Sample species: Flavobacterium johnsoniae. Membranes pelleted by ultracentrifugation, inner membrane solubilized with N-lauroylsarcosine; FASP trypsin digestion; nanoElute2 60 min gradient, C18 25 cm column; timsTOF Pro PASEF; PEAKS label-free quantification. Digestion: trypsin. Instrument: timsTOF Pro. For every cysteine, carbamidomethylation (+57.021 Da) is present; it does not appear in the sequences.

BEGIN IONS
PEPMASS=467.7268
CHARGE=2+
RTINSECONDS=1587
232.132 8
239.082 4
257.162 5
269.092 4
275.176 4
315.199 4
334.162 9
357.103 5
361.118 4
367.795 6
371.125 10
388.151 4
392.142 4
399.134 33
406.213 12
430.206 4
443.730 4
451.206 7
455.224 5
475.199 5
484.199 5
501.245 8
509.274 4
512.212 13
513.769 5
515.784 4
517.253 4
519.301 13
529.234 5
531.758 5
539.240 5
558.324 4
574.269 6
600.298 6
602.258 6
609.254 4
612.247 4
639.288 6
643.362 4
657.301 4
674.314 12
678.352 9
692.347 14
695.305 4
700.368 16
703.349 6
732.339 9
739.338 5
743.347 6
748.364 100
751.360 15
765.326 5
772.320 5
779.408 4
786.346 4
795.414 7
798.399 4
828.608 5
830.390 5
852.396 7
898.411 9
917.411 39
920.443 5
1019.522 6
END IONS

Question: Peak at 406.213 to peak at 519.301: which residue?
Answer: The gap is 113.088, which matches leucine or isoleucine (L/I), residue mass 113.084.

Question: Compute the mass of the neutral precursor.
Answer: By the relation M = (m/z − 1.00728) × 2, M is 933.439 Da.

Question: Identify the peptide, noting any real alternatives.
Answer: WGGDLMQK (confidence 95%)

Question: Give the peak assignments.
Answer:
257.162,y(2)-H2O
275.176,y(2)
406.213,y(3)
501.245,a(5)
519.301,y(4)
529.234,b(5)
674.314,y(6)-NH3
748.364,y(7)

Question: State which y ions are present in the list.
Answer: y2, y3, y4 and y7.

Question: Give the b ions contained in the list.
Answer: b5.

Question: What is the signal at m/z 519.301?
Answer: The peak at m/z 519.301 comes from y(4), that is, the last 4 residues (LMQK), charge 1+.

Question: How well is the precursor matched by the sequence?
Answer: Error +1.3 ppm vs. calculated m/z 467.7262.